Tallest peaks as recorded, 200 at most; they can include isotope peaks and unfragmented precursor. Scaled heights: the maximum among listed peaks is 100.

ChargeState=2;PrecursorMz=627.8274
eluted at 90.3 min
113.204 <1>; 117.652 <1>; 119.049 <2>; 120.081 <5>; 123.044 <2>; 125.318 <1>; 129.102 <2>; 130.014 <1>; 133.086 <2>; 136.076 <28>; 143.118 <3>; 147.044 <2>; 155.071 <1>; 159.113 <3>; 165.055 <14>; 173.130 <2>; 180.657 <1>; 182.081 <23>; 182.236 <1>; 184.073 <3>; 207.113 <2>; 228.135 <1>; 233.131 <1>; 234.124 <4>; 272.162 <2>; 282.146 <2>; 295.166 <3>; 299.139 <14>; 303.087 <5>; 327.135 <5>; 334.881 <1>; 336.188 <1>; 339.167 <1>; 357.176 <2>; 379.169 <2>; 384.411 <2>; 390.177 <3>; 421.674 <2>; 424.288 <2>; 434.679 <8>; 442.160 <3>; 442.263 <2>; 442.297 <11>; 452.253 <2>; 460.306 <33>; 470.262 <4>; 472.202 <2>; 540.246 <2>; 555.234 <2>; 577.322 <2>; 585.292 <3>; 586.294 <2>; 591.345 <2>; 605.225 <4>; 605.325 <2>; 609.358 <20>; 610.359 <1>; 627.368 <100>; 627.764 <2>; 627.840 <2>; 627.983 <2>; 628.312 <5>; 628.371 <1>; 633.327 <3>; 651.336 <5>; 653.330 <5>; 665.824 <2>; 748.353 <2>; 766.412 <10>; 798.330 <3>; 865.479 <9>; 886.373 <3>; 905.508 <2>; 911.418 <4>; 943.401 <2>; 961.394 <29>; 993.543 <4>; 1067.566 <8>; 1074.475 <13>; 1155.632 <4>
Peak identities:
y1 +Y: 182.081
y4 +SDR: 540.246
y5 +L: 653.330
y6 +L: 766.412
y7 +V: 865.479
y8 +Q: 993.543
b3 +NFQ: 390.177
a2: 234.124
imm(F): 120.081
imm(Y): 136.076
Shortlist:
1) NFQVLLSDRY 0.99
Mods: none
Theoretical neutral mass: 1253.6404 Da
Share of listed intensity explained: 19%
Backbone bonds with an ion: 6 of 9
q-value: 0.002
Organism: Homo sapiens
Precursor neutral mass: 1253.640 Da

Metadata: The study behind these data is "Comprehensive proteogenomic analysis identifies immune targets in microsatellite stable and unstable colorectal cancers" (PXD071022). Derived from Homo sapiens. Recorded for this sample: material: primary tumor tissue (colon); clinical group: colorectal adenocarcinoma; extract: HLA class I peptides (W6/32 immunoprecipitation). Protease digestion: not performed. Measurements were performed with Orbitrap Ascend as the instrument.